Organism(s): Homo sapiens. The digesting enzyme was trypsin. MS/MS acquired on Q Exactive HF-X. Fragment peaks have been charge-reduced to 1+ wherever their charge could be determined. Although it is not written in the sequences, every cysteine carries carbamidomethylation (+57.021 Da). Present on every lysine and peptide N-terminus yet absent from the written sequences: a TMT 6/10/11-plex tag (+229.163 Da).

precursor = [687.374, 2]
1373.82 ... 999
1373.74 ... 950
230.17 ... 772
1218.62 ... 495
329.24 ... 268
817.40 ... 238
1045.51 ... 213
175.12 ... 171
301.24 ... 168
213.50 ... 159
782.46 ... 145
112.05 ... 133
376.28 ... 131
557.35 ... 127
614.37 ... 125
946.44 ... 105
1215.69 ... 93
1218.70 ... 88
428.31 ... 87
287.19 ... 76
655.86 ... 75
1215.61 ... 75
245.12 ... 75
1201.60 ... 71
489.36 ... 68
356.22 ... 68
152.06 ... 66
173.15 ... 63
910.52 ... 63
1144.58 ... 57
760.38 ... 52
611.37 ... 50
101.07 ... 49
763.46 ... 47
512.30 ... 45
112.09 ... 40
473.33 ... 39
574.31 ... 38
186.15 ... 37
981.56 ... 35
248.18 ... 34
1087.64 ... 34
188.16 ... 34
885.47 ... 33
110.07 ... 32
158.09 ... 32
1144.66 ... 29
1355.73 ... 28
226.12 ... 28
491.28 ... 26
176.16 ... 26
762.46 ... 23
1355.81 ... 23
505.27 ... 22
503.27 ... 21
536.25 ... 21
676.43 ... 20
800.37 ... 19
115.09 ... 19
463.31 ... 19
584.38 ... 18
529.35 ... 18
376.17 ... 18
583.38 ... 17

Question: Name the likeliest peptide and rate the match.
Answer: VVEGPAQAMSR [firm, 99%]

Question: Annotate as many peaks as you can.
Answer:
101.07 Q immonium
112.09 R-NH3 immonium
158.09 y1-NH3
175.12 y1
226.12 internal GPA
230.17 cleaved tag
245.12 y2-NH3
301.24 a1
329.24 b1
376.17 y3-NH3
428.31 b2
529.35 a3
557.35 b3
614.37 b4
760.38 y7
782.46 b6
800.37 y8-NH3
817.40 y8
910.52 b7
946.44 y9
981.56 b8
1045.51 y10
1373.74 prec

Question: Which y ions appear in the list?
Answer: y1, y7, y8, y9 and y10.

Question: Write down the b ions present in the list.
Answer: b1, b2, b3, b4, b6, b7 and b8.

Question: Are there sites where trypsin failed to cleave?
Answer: None were missed.

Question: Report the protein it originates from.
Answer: Apolipoprotein L2 (APOL2, Q9BQE5), residues 260 to 270.